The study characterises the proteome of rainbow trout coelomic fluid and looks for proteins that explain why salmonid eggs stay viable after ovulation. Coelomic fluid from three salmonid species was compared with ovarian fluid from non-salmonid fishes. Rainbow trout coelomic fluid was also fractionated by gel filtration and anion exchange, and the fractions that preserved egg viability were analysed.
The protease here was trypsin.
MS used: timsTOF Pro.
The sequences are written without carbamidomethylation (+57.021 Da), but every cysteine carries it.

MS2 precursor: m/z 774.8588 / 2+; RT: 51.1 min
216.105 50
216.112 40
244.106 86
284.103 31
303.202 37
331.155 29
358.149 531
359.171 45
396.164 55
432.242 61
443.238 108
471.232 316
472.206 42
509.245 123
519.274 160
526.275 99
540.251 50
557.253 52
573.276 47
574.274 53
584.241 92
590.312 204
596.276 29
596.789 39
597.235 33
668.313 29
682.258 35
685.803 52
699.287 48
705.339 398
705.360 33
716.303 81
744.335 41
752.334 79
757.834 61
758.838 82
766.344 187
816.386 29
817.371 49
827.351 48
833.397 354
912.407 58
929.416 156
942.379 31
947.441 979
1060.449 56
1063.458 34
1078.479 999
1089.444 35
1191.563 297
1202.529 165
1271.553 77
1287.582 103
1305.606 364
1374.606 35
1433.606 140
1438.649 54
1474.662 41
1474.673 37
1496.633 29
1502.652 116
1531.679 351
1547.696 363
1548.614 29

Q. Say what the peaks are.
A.
303.202: y3 +GVK
432.242: y4 +E
519.274: y5 +S
590.312: y6 +A
705.339: y7 +D
833.397: y8 +Q
947.441: y9 +N
1078.479: y10 +M
1191.563: y11 +L
1305.606: y12 +N
244.106: b2 +GW
358.149: b3 +N
471.232: b4 +L
1474.662: y13-17
699.287: b6-17
827.351: b7-17
942.379: b8-17
216.112: a2
443.238: a4
766.344: parent-17^2
359.171: int(NLM)

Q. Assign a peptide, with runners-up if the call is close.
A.
1. GWNLMNQDASEGVK, 0.99

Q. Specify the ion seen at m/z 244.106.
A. m/z 244.106 is assigned as b2, that is, the first 2 residues (GW), charge 1+.

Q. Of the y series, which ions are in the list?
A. y3, y4, y5, y6, y7, y8, y9, y10, y11 and y12.

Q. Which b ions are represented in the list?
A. b2, b3 and b4.

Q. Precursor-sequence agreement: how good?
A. The deviation from the calculated m/z of 774.8592 is -0.5 ppm.